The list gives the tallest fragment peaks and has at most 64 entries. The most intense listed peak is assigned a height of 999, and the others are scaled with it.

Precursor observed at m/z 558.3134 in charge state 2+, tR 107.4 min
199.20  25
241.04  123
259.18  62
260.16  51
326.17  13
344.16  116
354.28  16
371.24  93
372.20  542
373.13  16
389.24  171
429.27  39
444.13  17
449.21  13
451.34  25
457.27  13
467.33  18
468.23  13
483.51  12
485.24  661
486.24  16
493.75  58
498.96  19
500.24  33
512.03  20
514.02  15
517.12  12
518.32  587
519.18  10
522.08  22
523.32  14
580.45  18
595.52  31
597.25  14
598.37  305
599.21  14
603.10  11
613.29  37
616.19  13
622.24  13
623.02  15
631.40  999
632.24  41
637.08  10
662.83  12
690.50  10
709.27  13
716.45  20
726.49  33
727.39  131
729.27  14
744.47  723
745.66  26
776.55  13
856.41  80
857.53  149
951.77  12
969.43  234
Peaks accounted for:
* 241.04 = b2-H2O
* 259.18 = b2
* 344.16 = a3
* 371.24 = y3-H2O
* 372.20 = b3
* 373.13 = b3 M+1
* 389.24 = y3
* 429.27 = y7^2
* 485.24 = b4
* 486.24 = b4 M+1
* 493.75 = y8^2
* 500.24 = y4-H2O
* 518.32 = y4
* 519.18 = y4 M+1
* 598.37 = b5
* 599.21 = b5 M+1
* 613.29 = y5-H2O
* 631.40 = y5
* 632.24 = y5 M+1
* 726.49 = y6-H2O
* 727.39 = b6
* 744.47 = y6
* 745.66 = y6 M+1
* 856.41 = b7
* 857.53 = y7
* 969.43 = b8
Matches:
* (+42.01)-SEILIEEIK [0.99]
PTMs: acetylation on the N-terminus; Elemental formula: C50H86N10O18; Monoisotopic mass: 1114.6122 Da; Share of listed intensity explained: 91%; Bonds covered: 8 of 8; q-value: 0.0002; Measured neutral mass: 1114.612 Da; Stretches of unproven order: none

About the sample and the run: The sample derives from Schizosaccharomyces pombe OY26. Sample details: strain: oy26; material: whole cell lysate; extract: in-gel digest with AspN. Digestion was done with Asp-N. Instrument: LTQ Orbitrap Elite (fragmentation by CID). The fragment scans are low resolution (about ±0.5 m/z).